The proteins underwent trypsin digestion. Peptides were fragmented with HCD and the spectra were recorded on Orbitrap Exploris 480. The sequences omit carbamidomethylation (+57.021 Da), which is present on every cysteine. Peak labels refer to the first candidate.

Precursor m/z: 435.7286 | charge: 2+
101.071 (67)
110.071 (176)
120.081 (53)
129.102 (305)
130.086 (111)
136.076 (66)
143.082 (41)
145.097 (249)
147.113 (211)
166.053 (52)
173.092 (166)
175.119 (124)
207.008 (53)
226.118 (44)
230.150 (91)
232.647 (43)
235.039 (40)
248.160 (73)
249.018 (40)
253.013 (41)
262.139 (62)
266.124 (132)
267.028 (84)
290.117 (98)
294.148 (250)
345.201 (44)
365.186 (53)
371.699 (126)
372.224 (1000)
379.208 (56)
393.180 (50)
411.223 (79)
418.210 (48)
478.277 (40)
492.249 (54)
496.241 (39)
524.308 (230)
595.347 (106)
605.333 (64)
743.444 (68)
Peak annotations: 101.071 is a(2), 110.071 is imm H, 129.102 is y(1)-H2O, 130.086 is y(1)-NH3, 147.113 is y(1), 262.139 is y(2), 266.124 is b(3), 371.699 is y(6)(2+), 379.208 is b(4), 393.180 is y(3), 478.277 is b(5), 492.249 is y(4), 605.333 is y(5)
ID: GAHIVMDK 0.99
Modifications: none; Elemental formula: C37H63N11O11S; Calculated mass: 869.4429 Da; Mass error: -0.3 ppm; Bonds covered: 6 of 7; Precursor neutral mass: 869.443 Da; Order taken from the database: G1-A2